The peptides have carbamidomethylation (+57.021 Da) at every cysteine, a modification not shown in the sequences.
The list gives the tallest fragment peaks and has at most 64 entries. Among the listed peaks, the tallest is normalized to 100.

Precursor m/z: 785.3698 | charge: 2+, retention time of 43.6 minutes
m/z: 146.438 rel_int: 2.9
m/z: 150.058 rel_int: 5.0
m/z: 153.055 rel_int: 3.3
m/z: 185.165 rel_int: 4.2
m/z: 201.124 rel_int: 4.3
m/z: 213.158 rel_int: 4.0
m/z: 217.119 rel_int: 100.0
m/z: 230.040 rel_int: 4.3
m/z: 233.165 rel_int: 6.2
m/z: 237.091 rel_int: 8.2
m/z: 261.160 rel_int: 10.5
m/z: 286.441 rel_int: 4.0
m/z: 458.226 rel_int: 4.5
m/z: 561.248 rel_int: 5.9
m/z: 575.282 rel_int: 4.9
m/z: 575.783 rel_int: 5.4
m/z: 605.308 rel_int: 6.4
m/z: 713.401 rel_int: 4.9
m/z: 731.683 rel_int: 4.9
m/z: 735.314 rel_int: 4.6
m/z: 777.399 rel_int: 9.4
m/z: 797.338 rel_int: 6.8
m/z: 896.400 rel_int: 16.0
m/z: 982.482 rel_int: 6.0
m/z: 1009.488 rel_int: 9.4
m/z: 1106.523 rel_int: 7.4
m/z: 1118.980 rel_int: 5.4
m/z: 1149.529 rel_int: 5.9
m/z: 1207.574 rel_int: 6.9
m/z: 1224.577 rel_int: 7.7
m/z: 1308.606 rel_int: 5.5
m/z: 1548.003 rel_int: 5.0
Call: VLDYEEFLSGAEPT
Estimated confidence: 85%
Modified residues: none | Theoretical neutral mass: 1568.7246 Da | Cleavages seen: 5 of 13 | Species: Ferrimicrobium acidiphilum | Precursor neutral mass: 1568.725 Da
Ion assignments:
m/z: 146.438 rel_int: 2.9 assignment: none
m/z: 150.058 rel_int: 5.0 assignment: none
m/z: 153.055 rel_int: 3.3 assignment: none
m/z: 185.165 rel_int: 4.2 assignment: a2
m/z: 201.124 rel_int: 4.3 assignment: int(LS)
m/z: 213.158 rel_int: 4.0 assignment: b2
m/z: 217.119 rel_int: 100.0 assignment: y2
m/z: 230.040 rel_int: 4.3 assignment: none
m/z: 233.165 rel_int: 6.2 assignment: int(FL-28)
m/z: 237.091 rel_int: 8.2 assignment: none
m/z: 261.160 rel_int: 10.5 assignment: int(FL)
m/z: 286.441 rel_int: 4.0 assignment: none
m/z: 458.226 rel_int: 4.5 assignment: none
m/z: 561.248 rel_int: 5.9 assignment: y6
m/z: 575.282 rel_int: 4.9 assignment: none
m/z: 575.783 rel_int: 5.4 assignment: none
m/z: 605.308 rel_int: 6.4 assignment: none
m/z: 713.401 rel_int: 4.9 assignment: none
m/z: 731.683 rel_int: 4.9 assignment: none
m/z: 735.314 rel_int: 4.6 assignment: none
m/z: 777.399 rel_int: 9.4 assignment: none
m/z: 797.338 rel_int: 6.8 assignment: none
m/z: 896.400 rel_int: 16.0 assignment: b7
m/z: 982.482 rel_int: 6.0 assignment: none
m/z: 1009.488 rel_int: 9.4 assignment: b8
m/z: 1106.523 rel_int: 7.4 assignment: none
m/z: 1118.980 rel_int: 5.4 assignment: none
m/z: 1149.529 rel_int: 5.9 assignment: none
m/z: 1207.574 rel_int: 6.9 assignment: none
m/z: 1224.577 rel_int: 7.7 assignment: b11
m/z: 1308.606 rel_int: 5.5 assignment: none
m/z: 1548.003 rel_int: 5.0 assignment: none

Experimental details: This sample is of Ferrimicrobium acidiphilum DSM 19497 origin. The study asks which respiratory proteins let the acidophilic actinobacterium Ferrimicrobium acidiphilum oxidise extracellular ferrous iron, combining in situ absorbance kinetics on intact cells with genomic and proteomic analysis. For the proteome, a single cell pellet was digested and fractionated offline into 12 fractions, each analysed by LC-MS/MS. Sample details: strain: DSM 19497; material: cells. Proteolytic enzyme: trypsin. Instrument = Orbitrap Fusion; fragmentation = HCD.